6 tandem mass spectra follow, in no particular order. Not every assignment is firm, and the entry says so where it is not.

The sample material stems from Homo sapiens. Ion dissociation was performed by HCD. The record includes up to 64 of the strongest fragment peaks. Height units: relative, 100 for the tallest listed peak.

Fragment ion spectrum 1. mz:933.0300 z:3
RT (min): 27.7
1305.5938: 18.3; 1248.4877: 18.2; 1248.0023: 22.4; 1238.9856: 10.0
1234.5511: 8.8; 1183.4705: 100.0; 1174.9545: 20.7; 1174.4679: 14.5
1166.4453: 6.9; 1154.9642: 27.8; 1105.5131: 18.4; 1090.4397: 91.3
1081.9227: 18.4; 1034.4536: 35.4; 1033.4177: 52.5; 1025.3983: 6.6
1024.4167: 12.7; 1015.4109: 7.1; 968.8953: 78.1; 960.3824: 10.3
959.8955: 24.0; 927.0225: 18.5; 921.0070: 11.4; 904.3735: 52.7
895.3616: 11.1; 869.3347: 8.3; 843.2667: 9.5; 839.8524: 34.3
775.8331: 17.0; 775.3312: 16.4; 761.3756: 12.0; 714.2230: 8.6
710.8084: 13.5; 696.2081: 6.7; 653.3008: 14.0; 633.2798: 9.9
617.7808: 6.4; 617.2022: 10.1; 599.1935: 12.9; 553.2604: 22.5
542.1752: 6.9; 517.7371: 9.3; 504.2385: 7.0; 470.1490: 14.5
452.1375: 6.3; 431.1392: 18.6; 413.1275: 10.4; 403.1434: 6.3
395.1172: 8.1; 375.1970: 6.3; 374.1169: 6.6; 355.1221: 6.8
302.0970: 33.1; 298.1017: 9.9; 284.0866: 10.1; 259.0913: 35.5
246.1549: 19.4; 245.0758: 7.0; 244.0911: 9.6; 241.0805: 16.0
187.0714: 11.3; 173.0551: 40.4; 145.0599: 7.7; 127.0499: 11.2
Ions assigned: {"y2": 246.1549, "y3": 375.1970, "y4": 504.2385, "y5": 633.2798, "y6": 761.3756, "y9^2": 517.7371, "y10": 1105.5131, "y10^2": 553.2604, "y11": 1234.5511, "y11^2": 617.7808, "y12": 1305.5938, "y12^2": 653.3008, "y13^2": 710.8084, "y14^2": 775.3312, "y15^2": 839.8524, "y16^2": 904.3735, "y17^2": 968.8953, "y18^2": 1033.4177, "y19^2": 1090.4397, "y20^2": 1154.9642, "y21^2": 1183.4705, "y22^2": 1248.0023, "b2": 173.0551, "b3": 302.0970, "b4": 431.1392, "b6": 617.2022, "y16-H2O^2": 895.3616, "y17-H2O^2": 959.8955, "y17-NH3^2": 960.3824, "y18-H2O^2": 1024.4167, "y19-NH3^2": 1081.9227, "y21-H2O^2": 1174.4679, "y21-NH3^2": 1174.9545, "y22-H2O^2": 1238.9856, "b3-H2O": 284.0866, "b4-H2O": 413.1275, "b5-H2O": 470.1490, "b6-H2O": 599.1935, "b7-NH3": 714.2230, "b8-NH3": 843.2667, "a2": 145.0599, "a4": 403.1434, "precursor-NH3^3": 927.0225, "int EG": 187.0714, "int EE-H2O": 241.0805, "int EN": 244.0911, "int DE": 245.0758, "int EE": 259.0913, "int DEE": 374.1169, "y14^2+i": 775.8331}
Top hit: GDEEGENEEEEEDAEAGSEKEEEAR with an M+1 precursor - high, 90%

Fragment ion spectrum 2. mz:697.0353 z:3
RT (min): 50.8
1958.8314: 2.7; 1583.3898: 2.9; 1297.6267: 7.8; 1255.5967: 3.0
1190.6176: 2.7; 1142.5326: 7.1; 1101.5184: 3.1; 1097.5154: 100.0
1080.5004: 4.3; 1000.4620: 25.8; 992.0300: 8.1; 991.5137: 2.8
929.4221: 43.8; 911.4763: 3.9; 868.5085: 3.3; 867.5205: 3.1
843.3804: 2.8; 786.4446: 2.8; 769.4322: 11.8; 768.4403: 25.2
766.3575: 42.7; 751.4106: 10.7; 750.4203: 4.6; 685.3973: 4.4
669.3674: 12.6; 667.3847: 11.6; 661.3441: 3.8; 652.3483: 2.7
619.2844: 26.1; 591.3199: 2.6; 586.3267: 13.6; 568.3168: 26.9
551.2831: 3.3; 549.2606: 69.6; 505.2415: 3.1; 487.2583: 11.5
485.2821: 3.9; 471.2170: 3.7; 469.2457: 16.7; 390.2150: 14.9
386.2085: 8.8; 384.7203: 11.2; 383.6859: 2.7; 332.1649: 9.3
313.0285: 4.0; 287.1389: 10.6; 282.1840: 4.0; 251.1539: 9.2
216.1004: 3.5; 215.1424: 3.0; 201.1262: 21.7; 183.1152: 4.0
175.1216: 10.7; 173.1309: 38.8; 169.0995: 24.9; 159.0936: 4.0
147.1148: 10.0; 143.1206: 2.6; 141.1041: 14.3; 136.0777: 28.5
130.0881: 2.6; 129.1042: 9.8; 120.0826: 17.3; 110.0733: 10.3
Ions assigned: {"y1": 175.1216, "y3": 390.2150, "y4": 505.2415, "y5": 619.2844, "y6": 766.3575, "y6^2": 383.6859, "y7": 929.4221, "y8": 1000.4620, "y9": 1097.5154, "y9^2": 549.2606, "y11": 1297.6267, "b2-NH3": 169.0995, "int TV-CO": 173.1309, "int TV-H2O": 183.1152, "int TV": 201.1262, "int IT": 215.1424, "int SQ": 216.1004, "int PAY": 332.1649, "H immonium": 110.0733, "F immonium": 120.0826, "Y immonium": 136.0777}
Top hit: GKVHSAVITVPAYFNDSQR - very high, 99%

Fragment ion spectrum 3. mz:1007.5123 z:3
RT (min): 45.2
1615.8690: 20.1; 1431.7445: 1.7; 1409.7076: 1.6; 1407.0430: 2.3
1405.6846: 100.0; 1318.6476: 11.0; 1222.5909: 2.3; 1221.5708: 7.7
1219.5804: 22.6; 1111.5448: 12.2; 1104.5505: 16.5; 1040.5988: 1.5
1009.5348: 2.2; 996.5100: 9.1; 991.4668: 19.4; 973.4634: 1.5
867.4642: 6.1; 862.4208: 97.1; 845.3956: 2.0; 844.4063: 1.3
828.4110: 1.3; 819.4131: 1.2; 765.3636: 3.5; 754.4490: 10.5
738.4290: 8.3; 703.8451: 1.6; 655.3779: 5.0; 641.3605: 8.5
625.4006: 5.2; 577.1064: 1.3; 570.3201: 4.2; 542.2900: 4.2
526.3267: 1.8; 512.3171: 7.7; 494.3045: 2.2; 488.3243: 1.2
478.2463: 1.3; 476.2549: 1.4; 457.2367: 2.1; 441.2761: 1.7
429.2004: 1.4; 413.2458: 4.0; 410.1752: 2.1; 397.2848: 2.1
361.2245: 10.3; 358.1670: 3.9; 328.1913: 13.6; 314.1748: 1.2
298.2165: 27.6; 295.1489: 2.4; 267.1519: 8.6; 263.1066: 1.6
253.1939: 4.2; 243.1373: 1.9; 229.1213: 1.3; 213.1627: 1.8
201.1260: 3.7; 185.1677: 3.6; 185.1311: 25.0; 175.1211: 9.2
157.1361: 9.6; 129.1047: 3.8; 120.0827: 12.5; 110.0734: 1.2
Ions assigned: {"y1": 175.1211, "y3": 361.2245, "y4": 476.2549, "y7": 765.3636, "y8": 862.4208, "y9": 991.4668, "y10": 1104.5505, "y11": 1219.5804, "y12": 1318.6476, "y13": 1431.7445, "y15": 1615.8690, "y5-H2O^2": 295.1489, "y8-H2O": 844.4063, "y8-NH3": 845.3956, "y9-H2O": 973.4634, "int AI-CO": 157.1361, "int AI": 185.1311, "int LV-CO": 185.1677, "int DL-CO": 201.1260, "int LV": 213.1627, "int DL": 229.1213, "int LE": 243.1373, "int AIL": 298.2165, "int LVD": 328.1913, "int DLE": 358.1670, "int AILV": 397.2848, "int ILVD": 441.2761, "int VDLE": 457.2367}
Top hit: [Acetyl]-YNEAAGNKYVPRAILVDLEPGTMDSVR - high, 90%

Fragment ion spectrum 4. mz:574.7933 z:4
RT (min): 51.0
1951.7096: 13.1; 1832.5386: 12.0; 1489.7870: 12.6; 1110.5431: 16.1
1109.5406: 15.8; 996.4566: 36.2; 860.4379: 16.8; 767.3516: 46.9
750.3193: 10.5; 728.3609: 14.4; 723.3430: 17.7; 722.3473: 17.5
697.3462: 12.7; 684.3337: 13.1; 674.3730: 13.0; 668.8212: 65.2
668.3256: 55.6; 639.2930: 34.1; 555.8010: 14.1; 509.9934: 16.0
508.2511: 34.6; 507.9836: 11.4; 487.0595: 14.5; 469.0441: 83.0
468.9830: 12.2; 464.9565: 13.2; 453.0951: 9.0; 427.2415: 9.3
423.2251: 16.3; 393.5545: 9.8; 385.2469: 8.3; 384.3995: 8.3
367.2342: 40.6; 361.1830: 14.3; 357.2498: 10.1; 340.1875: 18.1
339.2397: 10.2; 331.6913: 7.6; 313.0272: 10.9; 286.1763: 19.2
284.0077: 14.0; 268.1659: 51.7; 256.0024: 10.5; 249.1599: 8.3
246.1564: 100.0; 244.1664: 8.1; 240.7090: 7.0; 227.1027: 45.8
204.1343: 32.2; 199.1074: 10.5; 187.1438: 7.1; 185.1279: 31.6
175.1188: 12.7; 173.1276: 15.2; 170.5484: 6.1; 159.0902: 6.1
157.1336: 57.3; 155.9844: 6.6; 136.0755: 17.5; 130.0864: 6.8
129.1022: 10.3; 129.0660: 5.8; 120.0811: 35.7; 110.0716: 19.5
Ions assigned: {"y1": 175.1188, "y2": 246.1564, "y3": 361.1830, "y4": 508.2511, "y5": 639.2930, "y6": 767.3516, "y8": 996.4566, "y9": 1109.5406, "y11^2": 668.3256, "y15^2": 860.4379, "y6-NH3": 750.3193, "int ALT-H2O": 268.1659, "int ALT": 286.1763, "int PEL": 340.1875, "int ALTV": 385.2469, "F immonium": 120.0811, "Y immonium": 136.0755, "y11^2+i": 668.8212, "y9+i": 1110.5431}
Top hit: QQYRALTVPELTQQMFDAR with an M+1 precursor - moderate, 65% or QQ[Deamidated]YRALTVPELTQQMFDAR - very low, 20%
Deamidation and a 13C precursor both add about 1 Da.

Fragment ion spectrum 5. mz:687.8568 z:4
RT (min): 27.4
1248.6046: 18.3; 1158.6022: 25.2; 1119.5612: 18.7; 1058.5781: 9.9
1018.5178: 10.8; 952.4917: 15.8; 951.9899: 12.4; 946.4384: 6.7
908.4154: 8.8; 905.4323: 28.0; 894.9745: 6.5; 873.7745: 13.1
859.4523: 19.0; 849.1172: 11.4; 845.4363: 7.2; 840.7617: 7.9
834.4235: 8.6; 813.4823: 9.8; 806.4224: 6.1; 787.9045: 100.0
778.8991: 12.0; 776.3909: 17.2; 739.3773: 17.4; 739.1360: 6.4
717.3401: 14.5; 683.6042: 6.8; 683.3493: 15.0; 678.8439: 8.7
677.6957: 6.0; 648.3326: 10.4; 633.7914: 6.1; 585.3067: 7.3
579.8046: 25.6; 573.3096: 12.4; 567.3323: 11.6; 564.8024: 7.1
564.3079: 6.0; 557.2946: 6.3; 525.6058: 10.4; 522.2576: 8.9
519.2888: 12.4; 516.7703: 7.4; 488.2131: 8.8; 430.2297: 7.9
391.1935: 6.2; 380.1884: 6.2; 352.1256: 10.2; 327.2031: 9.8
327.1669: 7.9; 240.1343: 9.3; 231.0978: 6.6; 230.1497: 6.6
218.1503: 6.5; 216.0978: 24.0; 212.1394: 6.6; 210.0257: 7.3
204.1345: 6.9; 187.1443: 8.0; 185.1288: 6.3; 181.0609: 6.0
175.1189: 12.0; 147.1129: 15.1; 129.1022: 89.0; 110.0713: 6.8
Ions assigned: {"y3": 391.1935, "y4": 519.2888, "y5": 648.3326, "y6": 776.3909, "y7": 905.4323, "y8": 1018.5178, "y9": 1119.5612, "y10": 1248.6046, "y12^2": 739.3773, "y13^2": 787.9045, "y13^3": 525.6058, "y15^2": 894.9745, "y16^2": 951.9899, "y17^3": 677.6957, "y22^3": 873.7745, "b2": 230.1497, "b6": 717.3401, "b7": 845.4363, "y6-NH3^2": 380.1884, "y13-H2O^2": 778.8991, "b2-H2O": 212.1394, "b9-NH3^2": 522.2576, "b14-NH3^2": 806.4224, "precursor-NH3^4": 683.3493, "int NT": 216.0978, "int TE": 231.0978, "int PTK": 327.2031, "int PTKET": 557.2946, "precursor-NH3^4+i": 683.6042, "y16^2+i": 952.4917}
Top hit: KTETQEKNTLPTKETIEQEKRSE with an M+1 precursor - high, 90%

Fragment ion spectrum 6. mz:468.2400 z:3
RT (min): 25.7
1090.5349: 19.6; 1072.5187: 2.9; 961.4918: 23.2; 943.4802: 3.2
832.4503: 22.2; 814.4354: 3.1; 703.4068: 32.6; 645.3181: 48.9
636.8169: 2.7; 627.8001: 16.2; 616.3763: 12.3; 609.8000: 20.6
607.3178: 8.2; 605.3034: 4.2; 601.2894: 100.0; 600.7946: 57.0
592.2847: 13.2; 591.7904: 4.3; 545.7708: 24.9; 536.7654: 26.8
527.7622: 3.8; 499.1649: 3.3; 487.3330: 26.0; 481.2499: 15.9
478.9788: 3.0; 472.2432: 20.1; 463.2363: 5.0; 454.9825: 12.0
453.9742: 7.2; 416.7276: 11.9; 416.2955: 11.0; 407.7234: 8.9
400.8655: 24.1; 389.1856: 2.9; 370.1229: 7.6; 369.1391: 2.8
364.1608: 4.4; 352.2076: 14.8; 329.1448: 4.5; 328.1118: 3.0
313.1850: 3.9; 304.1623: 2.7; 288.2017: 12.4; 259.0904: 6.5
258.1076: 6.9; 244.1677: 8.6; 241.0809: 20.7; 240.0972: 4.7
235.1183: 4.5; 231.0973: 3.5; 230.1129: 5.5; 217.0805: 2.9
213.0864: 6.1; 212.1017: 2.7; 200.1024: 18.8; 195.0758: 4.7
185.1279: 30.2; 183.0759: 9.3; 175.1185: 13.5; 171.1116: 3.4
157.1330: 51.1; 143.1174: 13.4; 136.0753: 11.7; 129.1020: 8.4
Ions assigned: {"y2": 288.2017, "y3": 416.2955, "y4": 487.3330, "y4^2": 244.1677, "y5": 616.3763, "y6": 703.4068, "y6^2": 352.2076, "y7": 832.4503, "y7^2": 416.7276, "y8": 961.4918, "y8^2": 481.2499, "y9": 1090.5349, "y9^2": 545.7708, "y10^2": 609.8000, "y11^2": 645.3181, "b2": 185.1279, "b3": 313.1850, "y7-H2O": 814.4354, "y7-H2O^2": 407.7234, "y8-H2O": 943.4802, "y8-H2O^2": 472.2432, "y9-H2O": 1072.5187, "y9-H2O^2": 536.7654, "y10-H2O^2": 600.7946, "y10-NH3^2": 601.2894, "b11-NH3^2": 627.8001, "a2": 157.1330, "int AQ": 200.1024, "int ES": 217.0805, "int QE-CO": 230.1129, "int EE-CO": 231.0973, "int QE-H2O": 240.0972, "int EE-H2O": 241.0809, "int QE": 258.1076, "int EE": 259.0904, "int AQE": 329.1448}
Top hit: LAQEEESEAKRL - high, 90%